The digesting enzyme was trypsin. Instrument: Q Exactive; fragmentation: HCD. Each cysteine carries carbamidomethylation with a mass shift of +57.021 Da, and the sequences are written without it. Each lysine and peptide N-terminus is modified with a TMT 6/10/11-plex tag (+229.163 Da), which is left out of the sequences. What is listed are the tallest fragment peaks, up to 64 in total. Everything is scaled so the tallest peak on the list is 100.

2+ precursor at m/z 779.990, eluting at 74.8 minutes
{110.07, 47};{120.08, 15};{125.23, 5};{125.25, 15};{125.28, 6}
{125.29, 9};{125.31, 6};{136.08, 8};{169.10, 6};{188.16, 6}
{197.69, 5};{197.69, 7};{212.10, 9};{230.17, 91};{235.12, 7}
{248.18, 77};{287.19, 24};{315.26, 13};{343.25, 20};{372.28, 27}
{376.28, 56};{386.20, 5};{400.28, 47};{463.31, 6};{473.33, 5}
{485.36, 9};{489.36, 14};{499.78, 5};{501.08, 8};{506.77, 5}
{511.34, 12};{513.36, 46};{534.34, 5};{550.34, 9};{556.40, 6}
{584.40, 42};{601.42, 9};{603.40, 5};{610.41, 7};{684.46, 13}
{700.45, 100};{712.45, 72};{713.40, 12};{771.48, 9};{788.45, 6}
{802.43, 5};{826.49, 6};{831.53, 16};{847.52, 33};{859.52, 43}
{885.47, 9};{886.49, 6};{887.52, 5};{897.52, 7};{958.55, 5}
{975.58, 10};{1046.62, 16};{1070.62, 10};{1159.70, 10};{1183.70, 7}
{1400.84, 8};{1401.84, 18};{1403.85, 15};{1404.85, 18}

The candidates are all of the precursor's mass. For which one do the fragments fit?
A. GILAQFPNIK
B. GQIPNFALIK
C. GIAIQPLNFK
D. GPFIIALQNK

Answer: A
Number of matched b and y ions: 16 for A, 6 for B, 9 for C and 3 for D.

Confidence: 99%
Fragment ions: 120.08 [imm(F)], 212.10 [internal-PN], 230.17 [tag ion], 287.19 [b1], 372.28 [a2], 376.28 [y1], 400.28 [b2], 485.36 [a3], 489.36 [y2], 513.36 [b3], 556.40 [a4], 584.40 [b4], 603.40 [y3], 684.46 [a5], 700.45 [y4], 712.45 [b5], 771.48 [precursor-NH3^2], 831.53 [a6], 847.52 [y5], 859.52 [b6], 958.55 [y6-NH3], 975.58 [y6], 1046.62 [y7], 1070.62 [b8], 1159.70 [y8], 1183.70 [b9]